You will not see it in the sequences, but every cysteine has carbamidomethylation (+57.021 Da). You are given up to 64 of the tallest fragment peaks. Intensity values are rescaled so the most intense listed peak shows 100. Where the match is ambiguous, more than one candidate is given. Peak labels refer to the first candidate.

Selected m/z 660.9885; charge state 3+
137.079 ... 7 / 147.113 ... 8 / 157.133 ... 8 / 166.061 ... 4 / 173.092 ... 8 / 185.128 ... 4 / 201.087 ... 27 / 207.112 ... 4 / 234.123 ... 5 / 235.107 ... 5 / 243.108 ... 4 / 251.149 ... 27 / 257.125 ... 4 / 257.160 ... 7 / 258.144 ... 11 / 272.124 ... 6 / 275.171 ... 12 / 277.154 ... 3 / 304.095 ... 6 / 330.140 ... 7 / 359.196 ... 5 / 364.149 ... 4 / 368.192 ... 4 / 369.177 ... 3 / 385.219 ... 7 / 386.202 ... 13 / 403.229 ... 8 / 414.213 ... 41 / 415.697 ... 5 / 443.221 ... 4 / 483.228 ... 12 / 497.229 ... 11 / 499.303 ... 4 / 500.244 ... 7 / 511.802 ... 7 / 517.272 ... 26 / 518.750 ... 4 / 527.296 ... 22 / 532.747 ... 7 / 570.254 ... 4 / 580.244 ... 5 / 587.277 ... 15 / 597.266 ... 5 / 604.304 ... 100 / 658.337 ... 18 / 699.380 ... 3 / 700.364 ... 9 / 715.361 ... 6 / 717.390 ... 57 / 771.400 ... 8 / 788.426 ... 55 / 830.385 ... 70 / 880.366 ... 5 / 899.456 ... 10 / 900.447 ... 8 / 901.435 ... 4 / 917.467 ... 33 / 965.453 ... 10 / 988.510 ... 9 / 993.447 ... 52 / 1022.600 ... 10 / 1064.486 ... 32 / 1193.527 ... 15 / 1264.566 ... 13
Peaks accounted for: 147.11: y1 +K, 275.17: y2 +Q, 403.23: y3 +Q, 517.27: y4 +N, 604.30: y5 +S, 717.39: y6 +L, 359.20: y6^2+, 788.43: y7 +A, 917.47: y8 +E, 988.51: y9 +A, 251.15: b2 +LH, 414.21: b3 +Y, 527.30: b4 +I, 658.34: b5 +M, 715.36: b6 +G, 830.39: b7 +D, 415.70: b7^2+, 993.45: b8 +Y, 497.23: b8^2+, 1064.49: b9 +A, 532.75: b9^2+, 1193.53: b10 +E, 597.27: b10^2+, 1264.57: b11 +A, 257.16: y2-18, 258.14: y2-17, 385.22: y3-18, 386.20: y3-17, 500.24: y4-17, 587.28: y5-17, 699.38: y6-18, 700.36: y6-17, 771.40: y7-17, 899.46: y8-18, 900.45: y8-17, 499.30: a4, 965.45: a8, 157.13: internal AL-28, 173.09: internal AE-28, 185.13: internal AL, 201.09: internal AE, 207.11: internal YA-28, 235.11: internal YA, 243.11: internal NQ, 257.13: internal QQ, 272.12: internal AEA, 277.15: internal YI, 304.10: internal MGD, 330.14: internal SNQ, 364.15: internal YAE, 443.22: internal LSNQ
Leading candidate: LHYIMGDYAEALSNQQK (confident)
Chemical formula: C87H133N23O28S; Calculated mass: 1979.9411 Da; Precursor mass error: +1.3 ppm; Share of listed intensity explained: 92%; Neutral mass: 1979.944 Da; Order taken from the database: L1-H2

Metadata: Organisms in this study: Homo sapiens and Mus musculus. The sample was digested using trypsin. Data were collected on Q Exactive.